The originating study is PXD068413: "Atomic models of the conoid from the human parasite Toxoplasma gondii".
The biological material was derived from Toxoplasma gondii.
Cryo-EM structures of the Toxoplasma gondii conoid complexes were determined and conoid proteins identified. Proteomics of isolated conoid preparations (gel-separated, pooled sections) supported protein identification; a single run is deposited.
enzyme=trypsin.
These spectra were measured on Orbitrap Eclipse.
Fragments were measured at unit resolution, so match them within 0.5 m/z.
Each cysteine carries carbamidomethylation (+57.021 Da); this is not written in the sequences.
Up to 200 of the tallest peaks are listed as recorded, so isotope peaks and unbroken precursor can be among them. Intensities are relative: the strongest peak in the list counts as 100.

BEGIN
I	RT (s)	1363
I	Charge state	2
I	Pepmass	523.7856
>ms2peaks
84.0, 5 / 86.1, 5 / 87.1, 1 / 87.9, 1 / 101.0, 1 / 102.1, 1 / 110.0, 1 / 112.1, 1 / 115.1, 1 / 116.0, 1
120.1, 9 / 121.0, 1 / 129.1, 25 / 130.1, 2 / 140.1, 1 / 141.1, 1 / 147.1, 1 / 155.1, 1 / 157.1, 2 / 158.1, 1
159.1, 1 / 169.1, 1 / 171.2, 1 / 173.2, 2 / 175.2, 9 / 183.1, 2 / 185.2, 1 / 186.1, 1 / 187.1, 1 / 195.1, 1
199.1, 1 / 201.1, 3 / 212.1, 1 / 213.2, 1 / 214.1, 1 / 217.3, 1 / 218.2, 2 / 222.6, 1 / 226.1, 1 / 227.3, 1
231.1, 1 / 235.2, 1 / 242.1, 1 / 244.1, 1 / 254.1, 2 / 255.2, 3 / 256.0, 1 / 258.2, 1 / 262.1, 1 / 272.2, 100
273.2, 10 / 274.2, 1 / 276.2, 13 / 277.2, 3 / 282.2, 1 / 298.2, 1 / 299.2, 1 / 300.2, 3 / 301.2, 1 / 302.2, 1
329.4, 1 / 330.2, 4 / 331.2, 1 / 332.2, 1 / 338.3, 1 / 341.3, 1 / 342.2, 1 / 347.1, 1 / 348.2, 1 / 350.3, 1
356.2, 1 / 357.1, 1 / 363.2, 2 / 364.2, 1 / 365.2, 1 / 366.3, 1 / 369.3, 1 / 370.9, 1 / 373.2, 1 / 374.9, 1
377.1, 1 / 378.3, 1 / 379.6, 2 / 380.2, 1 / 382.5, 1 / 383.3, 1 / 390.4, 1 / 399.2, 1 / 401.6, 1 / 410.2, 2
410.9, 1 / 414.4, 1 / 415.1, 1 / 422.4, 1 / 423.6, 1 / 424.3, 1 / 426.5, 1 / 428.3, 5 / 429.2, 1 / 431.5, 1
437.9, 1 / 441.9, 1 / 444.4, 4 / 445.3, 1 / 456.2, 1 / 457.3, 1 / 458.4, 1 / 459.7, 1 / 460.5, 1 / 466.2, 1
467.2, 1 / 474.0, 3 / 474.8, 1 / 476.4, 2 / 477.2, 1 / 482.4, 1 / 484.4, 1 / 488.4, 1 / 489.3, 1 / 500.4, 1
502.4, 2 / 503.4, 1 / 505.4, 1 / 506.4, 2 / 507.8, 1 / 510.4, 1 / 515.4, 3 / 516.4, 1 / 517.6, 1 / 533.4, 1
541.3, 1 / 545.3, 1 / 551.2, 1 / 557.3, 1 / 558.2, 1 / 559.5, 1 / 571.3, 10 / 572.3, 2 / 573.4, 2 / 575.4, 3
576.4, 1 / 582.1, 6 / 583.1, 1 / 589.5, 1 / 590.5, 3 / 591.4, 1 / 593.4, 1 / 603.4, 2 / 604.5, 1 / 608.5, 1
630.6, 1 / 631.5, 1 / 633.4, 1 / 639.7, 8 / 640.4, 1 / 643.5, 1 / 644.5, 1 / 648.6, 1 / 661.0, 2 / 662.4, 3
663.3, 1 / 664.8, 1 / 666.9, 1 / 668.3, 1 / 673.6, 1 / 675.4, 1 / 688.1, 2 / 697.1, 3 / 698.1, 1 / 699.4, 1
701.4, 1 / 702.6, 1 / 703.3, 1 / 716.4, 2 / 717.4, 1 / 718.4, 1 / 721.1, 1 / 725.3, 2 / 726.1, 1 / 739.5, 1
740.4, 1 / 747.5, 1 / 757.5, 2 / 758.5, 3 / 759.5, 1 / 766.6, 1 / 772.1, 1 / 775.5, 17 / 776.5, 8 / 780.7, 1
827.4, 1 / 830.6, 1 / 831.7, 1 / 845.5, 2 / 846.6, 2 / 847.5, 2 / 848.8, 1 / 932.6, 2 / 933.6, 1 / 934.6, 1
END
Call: LSFKPSDPR, probability 0.99
Modifications: none
Elemental formula: C47H75N13O14
Monoisotopic mass: 1045.5556 Da
Error: +1.0 ppm
Matched intensity: 40%
Backbone bonds with an ion: 5 of 8
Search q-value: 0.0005
Protein: Uncharacterized protein (TGME49_245640, A0A125YPZ5)
Observed mass: 1045.557 Da
Order not shown by the fragments: L1-S2, F3-K4, S6-D7
Assigned peaks: 175.2 is y1 | 272.2 is y2 | 571.3 is y5 | 201.1 is b2 | 476.4 is b4 | 573.4 is b5 | 775.5 is b7 | 255.2 is y2-NH3 | 330.2 is b3-H2O | 758.5 is b7-NH3 | 120.1 is immonium F | 477.2 is b4 M+1 | 572.3 is y5 M+1 | 759.5 is b7-NH3 M+1 | 776.5 is b7 M+1